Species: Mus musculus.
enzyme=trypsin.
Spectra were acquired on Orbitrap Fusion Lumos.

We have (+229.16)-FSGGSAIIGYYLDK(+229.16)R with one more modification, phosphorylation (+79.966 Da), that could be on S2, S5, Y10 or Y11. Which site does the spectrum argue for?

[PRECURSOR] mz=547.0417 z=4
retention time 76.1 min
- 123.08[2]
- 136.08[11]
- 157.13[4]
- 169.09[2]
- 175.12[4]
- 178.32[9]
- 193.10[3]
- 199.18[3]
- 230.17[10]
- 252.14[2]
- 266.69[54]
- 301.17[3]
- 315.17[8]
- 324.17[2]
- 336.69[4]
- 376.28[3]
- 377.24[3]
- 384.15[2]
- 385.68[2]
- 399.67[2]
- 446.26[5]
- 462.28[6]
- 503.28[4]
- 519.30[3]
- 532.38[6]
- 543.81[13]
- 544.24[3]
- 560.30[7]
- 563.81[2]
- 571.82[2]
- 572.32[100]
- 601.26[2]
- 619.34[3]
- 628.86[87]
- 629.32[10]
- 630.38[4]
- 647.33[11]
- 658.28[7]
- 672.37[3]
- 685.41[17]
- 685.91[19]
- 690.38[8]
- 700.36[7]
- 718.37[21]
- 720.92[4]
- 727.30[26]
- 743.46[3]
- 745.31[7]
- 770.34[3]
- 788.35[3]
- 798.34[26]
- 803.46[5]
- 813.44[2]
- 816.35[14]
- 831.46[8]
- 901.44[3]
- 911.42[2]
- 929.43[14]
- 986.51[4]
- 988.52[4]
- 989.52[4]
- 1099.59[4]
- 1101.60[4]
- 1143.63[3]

(+229.16)-FS(+79.97)GGSAIIGYYLDK(+229.16)R, with S2 as the site. The modification must be on S2, not on S5, to fit b2 at 544.24, b3 at 601.26 and b4 at 658.28. When tested against y7 2+ at 572.32, y8 2+ at 628.86 and y9 2+ at 685.41, the placement at S2 holds and the placement at Y10 does not. Modification at S2 explains y7 2+ at 572.32, y8 2+ at 628.86 and y9 2+ at 685.41; modification at Y11 does not.

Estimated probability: 99%
Fragment ions:
y7 2+ 572.32
y8 2+ 628.86
y2 2+ 266.69
b5-H2O 727.30
b6-H2O 798.34
b6-H3PO4 718.37
y9 2+ M+1 685.91
y9 2+ 685.41
b6 816.35
b7 929.43
y6 2+ 543.81
imm Y 136.08
b5-H3PO4 647.33
whole tag 230.17
b7-H3PO4 831.46
b4-H3PO4 560.30
b4 658.28
b5 745.31
y5 2+ 462.28
y2 532.38
b2-H3PO4 446.26
y10 2+ 720.92
b3-H3PO4 503.28
y1 175.12
y3-NH3 630.38
a7 901.44
y4-NH3 743.46
y7 1143.63
a6 788.35
b1 377.24
b2 544.24
int. GYY 384.15
b7-H2O 911.42
b3 601.26
y7-NH3 2+ 563.81